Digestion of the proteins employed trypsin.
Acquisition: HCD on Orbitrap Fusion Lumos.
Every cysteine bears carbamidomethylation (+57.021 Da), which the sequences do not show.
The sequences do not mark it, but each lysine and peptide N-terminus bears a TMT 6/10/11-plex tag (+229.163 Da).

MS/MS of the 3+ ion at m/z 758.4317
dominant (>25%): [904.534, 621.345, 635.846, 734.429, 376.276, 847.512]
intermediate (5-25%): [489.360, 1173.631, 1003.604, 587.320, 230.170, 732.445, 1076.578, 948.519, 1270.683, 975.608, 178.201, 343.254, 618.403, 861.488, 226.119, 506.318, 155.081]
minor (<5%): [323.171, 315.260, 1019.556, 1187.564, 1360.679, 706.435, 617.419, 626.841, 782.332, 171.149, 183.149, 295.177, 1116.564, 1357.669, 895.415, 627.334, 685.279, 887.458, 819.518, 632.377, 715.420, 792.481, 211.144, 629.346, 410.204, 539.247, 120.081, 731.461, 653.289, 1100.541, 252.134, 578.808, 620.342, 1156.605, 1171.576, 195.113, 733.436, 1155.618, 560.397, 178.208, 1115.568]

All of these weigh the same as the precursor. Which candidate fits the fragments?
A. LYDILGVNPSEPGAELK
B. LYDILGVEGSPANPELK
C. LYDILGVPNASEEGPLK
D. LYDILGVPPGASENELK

D

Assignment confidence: almost certain
Fragment annotation: b6 904.534, b3 621.345, y10^2 635.846, b4 734.429, y1 376.276, b5 847.512, y2 489.360, y9 1173.631, b7 1003.604, y9^2 587.320, tag ion 230.170, y4 732.445, y8 1076.578, y6 948.519, y10 1270.683, a7 975.608, b1 343.254, y3 618.403, y5 861.488, PGA internal 226.119, b2 506.318, PG internal 155.081, PPGA internal 323.171, a1 315.260, y7 1019.556, a4 706.435, y10-H2O^2 626.841, y10-NH3^2 627.334, a5 819.518, y4-NH3 715.420, PPGAS internal 410.204, PPGASE internal 539.247, PPG internal 252.134, y9-NH3^2 578.808, y9-NH3 1156.605, PP internal 195.113, y9-H2O 1155.618